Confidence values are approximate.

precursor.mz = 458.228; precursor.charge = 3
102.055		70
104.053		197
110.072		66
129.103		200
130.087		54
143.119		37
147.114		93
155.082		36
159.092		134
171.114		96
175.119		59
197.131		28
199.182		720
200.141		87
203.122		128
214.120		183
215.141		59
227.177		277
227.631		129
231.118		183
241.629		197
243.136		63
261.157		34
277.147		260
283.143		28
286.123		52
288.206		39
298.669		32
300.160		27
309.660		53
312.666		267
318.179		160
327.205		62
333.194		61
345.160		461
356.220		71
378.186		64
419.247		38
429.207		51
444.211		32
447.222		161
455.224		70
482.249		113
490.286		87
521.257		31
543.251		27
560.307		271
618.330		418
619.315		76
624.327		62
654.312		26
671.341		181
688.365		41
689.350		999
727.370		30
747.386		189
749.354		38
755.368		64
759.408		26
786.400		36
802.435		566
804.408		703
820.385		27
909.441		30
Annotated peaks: {"y1": 147.114, "y2": 333.194, "y4": 521.257, "y5^2": 309.660, "y6": 749.354, "y7": 820.385, "b4": 482.249, "b4^2": 241.629, "b5^2": 277.147, "b6": 624.327, "b6^2": 312.666, "b7": 755.368, "b7^2": 378.186, "b9": 909.441, "b9^2": 455.224, "y1-H2O": 129.103, "y1-NH3": 130.087, "a7": 727.370, "internal MPG": 286.123, "imm(M)": 104.053, "imm(H)": 110.072, "imm(W)": 159.092}
Likeliest peptide: RTSHAAMPGMWK - near certain
Elemental formula: C59H93N19O15S2
Share of listed intensity explained: 24%
Backbone bonds with an ion: 8 of 11
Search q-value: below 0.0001
Protein: Hexuronate transporter (DEACI_1743, A0A8S0WHB7)
Observed mass: 1371.662 Da
Order not fixed by the main ion series: R1-H4
Probably mixed in: ILEIEGNK/2 at m/z 458.26, with b2 227.177, y2 261.157, y3 318.179, b3 356.220, y4 447.222, y5 560.307, y6 689.350, y7 802.435

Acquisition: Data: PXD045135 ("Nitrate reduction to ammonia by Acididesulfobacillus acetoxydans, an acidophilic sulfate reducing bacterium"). Organism: Acididesulfobacillus acetoxydans. The sample: strain: DSM 29876; material: cells; medium: anoxic basal medium with glycerol and yeast extract; time: mid-exponential phase; treatment: nitrate as electron acceptor (20 mM nitrate). Proteins were digested with trypsin. Mass spectrometer Orbitrap Exploris 480, fragmentation HCD.